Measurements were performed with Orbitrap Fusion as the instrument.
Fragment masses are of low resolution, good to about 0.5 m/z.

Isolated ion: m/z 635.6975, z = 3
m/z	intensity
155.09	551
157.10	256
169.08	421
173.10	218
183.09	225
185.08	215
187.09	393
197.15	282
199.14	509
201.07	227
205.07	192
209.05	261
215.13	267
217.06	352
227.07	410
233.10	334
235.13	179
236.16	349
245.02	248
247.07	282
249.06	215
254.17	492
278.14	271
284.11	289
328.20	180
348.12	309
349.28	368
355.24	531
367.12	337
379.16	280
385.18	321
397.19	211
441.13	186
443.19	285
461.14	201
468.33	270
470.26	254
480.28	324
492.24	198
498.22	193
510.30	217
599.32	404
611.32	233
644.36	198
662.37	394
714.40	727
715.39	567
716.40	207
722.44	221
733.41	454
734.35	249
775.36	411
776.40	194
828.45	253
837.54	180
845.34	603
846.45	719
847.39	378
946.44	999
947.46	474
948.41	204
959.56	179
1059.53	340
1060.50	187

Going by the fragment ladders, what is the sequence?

The precursor ion (m/z 635.6975, charge 3+) has a neutral mass of 1904.071 Da.

In the y series, reading runs from the C-terminus and begins at water plus a proton (19.018):
y(n) 155.09: +136.07 = a gap, not read here
y(n) 254.17: +99.08 = V
y(n) 355.24: +101.07 = T
y(n) 468.33: +113.09 = L/I
y(n) 599.32: +130.99 = M
y(n) 714.40: +115.08 = D
y(n) 845.34: +130.94 = M
y(n) 946.44: +101.10 = T
y(n) 1059.53: +113.09 = L/I
Delta mass, final y ion to intact peptide (MH+): 845.55 = a gap, not read here

b series, N-terminal residue first, counted from a proton (1.007):
b(n) 236.16: +235.15 = a gap, not read here
b(n) 349.28: +113.12 = L/I
b(n) 733.41: +384.13 = a gap, not read here
b(n) 846.45: +113.04 = L/I
b(n) 959.56: +113.11 = L/I

The steps fix (235.15 Da)L(384.13 Da)LLTMDMLTV(136.07 Da), where a mass stands for residues that they leave open. L stands for leucine or isoleucine, which have the same mass.

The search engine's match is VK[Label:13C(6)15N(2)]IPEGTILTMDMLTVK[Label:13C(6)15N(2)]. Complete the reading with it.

VK[Label:13C(6)15N(2)] accounts for the 235.15 gap (calc. 235.178).
PEGT accounts for the 384.13 gap (calc. 384.164).
K[Label:13C(6)15N(2)] accounts for the 136.07 gap (calc. 136.109).
Calculated mass 1904.070 Da; observed 1904.071 Da.

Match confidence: 0.99
Fragment assignments:
946.44  y8
714.40  y6
846.45  b8
845.34  y7
155.09  y1
355.24  y3
254.17  y2
947.46  y8 M+1
733.41  b7
599.32  y5
847.39  b8 M+1
349.28  b3
236.16  b2
1059.53  y9
367.12  b7^2+
480.28  b9^2+
468.33  y4
828.45  b8-H2O or y7-NH3
734.35  b7 M+1
1060.50  y9 M+1
959.56  b9